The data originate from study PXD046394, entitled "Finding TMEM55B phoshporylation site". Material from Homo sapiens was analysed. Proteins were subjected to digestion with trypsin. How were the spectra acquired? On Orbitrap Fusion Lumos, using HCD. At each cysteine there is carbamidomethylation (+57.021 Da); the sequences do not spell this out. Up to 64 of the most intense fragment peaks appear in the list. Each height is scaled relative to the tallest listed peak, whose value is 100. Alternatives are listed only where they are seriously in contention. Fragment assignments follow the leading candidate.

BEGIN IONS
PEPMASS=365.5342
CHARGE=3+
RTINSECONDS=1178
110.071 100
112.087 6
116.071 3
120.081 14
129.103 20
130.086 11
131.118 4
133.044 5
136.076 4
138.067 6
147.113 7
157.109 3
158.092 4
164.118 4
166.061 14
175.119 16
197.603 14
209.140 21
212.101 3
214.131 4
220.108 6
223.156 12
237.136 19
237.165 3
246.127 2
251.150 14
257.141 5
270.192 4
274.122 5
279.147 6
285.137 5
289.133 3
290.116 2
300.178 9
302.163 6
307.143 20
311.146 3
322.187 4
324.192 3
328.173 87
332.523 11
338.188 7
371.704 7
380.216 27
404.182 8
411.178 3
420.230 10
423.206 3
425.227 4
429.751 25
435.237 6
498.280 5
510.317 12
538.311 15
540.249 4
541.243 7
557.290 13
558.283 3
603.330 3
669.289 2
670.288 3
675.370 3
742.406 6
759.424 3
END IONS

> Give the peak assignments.
H immonium (110.071), R-NH3 immonium (112.087), y1-H2O (129.103), y1-NH3 (130.086), C(cam) immonium (133.044), y1 (147.113), b2 (214.131), LH-CO internal (223.156), LC-CO internal (246.127), LH internal (251.150), LC internal (274.122), y4++ (279.147), y2-H2O (289.133), y2-NH3 (290.116), a3 (300.178), y2 (307.143), b3-NH3 (311.146), b3 (328.173), b6++ (338.188), HLC internal (411.178), y3 (420.230), b4 (425.227), a5 (510.317), b5 (538.311), y4 (557.290), b6 (675.370)

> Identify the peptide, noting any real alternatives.
  RGNPLHLCK: 99%

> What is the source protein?
E3 ubiquitin-protein ligase UBR2 (UBR2, Q8IWV8), residues 1710 to 1718.

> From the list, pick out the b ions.
b2, b3, b4, b5 and b6.

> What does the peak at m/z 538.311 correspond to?
The ion observed at m/z 538.311 is b5. It represents the first 5 residues (RGNPL), charge 1+.